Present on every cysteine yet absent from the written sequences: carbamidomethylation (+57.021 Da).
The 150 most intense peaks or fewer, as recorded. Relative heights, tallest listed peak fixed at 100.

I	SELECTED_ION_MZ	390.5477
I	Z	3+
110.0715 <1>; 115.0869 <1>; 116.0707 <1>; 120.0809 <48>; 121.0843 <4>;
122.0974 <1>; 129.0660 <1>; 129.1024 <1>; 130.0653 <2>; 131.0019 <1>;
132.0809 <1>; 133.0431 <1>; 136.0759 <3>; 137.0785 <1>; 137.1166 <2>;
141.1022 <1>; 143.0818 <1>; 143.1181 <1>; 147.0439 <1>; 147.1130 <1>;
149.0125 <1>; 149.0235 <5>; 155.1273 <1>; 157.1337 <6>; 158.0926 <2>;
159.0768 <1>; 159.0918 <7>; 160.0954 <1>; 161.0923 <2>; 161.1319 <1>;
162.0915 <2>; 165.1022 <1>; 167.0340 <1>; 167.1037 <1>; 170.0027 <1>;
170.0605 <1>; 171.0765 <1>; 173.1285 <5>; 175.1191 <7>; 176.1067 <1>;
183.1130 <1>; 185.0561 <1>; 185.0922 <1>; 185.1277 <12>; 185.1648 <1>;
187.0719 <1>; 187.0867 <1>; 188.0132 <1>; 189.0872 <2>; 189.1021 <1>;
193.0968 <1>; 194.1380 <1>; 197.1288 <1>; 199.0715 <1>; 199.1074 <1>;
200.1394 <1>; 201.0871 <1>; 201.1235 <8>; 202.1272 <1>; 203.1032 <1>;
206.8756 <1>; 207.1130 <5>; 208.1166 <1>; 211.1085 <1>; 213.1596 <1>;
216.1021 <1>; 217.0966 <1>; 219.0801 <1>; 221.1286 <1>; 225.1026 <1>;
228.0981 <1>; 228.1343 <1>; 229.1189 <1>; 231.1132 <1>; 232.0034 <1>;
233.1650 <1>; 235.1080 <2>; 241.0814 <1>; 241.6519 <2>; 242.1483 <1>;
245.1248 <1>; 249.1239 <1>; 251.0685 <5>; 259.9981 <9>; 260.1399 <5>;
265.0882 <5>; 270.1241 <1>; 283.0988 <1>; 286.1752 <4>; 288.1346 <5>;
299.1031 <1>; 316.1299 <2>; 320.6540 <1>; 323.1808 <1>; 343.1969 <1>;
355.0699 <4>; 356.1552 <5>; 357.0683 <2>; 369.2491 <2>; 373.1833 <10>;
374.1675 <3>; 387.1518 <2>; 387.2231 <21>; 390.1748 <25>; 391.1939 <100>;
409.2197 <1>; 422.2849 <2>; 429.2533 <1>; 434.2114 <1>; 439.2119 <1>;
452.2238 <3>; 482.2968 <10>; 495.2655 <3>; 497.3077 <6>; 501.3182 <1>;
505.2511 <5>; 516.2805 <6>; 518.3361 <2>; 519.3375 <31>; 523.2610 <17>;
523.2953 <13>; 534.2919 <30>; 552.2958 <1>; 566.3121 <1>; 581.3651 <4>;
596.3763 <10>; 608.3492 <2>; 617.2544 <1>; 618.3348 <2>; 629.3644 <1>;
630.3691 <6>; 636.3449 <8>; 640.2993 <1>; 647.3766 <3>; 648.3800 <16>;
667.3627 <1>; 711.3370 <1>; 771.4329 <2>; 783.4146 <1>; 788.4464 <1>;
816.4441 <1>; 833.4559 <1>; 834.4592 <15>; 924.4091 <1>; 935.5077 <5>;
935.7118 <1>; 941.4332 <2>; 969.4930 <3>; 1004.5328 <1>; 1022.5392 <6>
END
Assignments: 185.1277 is y1 | 286.1752 is y2 | 387.2231 is y3 | 534.2919 is y4 | 647.3766 is y5 | 194.1380 is b2 | 323.1808 is b3 | 162.0915 is b3 2+ | 452.2238 is b4 | 523.2610 is b5 | 636.3449 is b6 | 783.4146 is b7 | 516.2805 is y4-H2O | 629.3644 is y5-H2O | 434.2114 is b4-H2O | 505.2511 is b5-H2O | 618.3348 is b6-H2O | 495.2655 is a5 | 608.3492 is a6 | 387.1518 is GEEA internal | 120.0809 is imm(F) | 121.0843 is imm(F) M+1
Best hit: K(+8.01)GEEALFTTR(+10.01)
Probability: 99%
Modifications: a heavy SILAC label on K1 and a heavy SILAC label on R10
Elemental formula: C38[13C]12H82N8[15N]6O17
Theoretical neutral mass: 1168.6207 Da
Backbone bonds with an ion: 8 of 9
Source protein: Translocation protein SEC62 (SEC62, Q99442)
Residues: 66-75
Protein's organism: Homo sapiens

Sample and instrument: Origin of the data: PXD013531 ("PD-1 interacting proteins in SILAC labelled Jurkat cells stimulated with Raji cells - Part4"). The sample is from Homo sapiens. Sample conditions: strain: Jurkat T cells with heavy-labelled Raji B cells; material: PD-1-OST affinity-purified complexes from cell lysate; extract: Strep-Tactin affinity purification. The enzyme used for digestion was trypsin. The instrument in this experiment was Orbitrap Fusion Lumos. Fragments with a clear isotope pattern were recalculated as singly charged ions.